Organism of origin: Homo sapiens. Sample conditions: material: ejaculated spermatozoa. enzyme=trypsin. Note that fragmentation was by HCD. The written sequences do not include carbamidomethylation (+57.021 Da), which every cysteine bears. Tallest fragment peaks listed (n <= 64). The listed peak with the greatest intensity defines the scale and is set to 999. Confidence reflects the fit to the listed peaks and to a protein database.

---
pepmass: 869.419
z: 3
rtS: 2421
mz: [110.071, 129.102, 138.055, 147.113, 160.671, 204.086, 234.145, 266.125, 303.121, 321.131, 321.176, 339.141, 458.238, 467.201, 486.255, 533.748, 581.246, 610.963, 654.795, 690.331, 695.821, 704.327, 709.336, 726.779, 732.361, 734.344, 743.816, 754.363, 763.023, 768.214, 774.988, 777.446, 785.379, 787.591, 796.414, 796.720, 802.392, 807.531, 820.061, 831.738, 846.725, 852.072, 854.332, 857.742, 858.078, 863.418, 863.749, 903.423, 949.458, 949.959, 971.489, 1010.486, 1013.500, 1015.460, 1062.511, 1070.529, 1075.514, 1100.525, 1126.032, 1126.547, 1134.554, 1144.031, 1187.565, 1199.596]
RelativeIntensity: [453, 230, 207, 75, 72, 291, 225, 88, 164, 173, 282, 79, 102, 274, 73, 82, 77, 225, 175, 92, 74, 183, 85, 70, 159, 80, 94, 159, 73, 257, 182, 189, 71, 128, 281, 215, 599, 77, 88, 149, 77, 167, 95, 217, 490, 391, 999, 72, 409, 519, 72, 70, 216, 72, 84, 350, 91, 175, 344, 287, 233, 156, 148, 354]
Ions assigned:
mz,ion
110.071,H immonium
129.102,y1-H2O+
147.113,y1+
234.145,y2+
266.125,int(HQ)
321.131,b3-H2O+
321.176,y3+
339.141,b3+
458.238,y4+
467.201,b4+
486.255,y8++
533.748,b9++
581.246,b5+
654.795,b11++
695.821,b12-NH3++
704.327,b12++
709.336,b6+
802.392,y20+++
863.418,parent-H2O+++
863.749,parent-NH3+++
903.423,b8+
949.458,y16++
949.959,y16++ M+1
971.489,y8+
1010.486,b17++
1013.500,y17++
1070.529,y18++
1100.525,y9+
1126.032,y19-NH3++
1134.554,y19++
1199.596,y10+
Sequence: NSHQNKGHYQNVVEVREEHSSK
Chance of being right: 99%
Formula: C108H168N38O38; Theoretical neutral mass: 2605.2382 Da; Bond coverage: 16 of 21; Protein's organism: Homo sapiens; Neutral mass: 2605.235 Da; Order not shown by the fragments: N1-S2, G7-H8, Q10-N11, V15-E17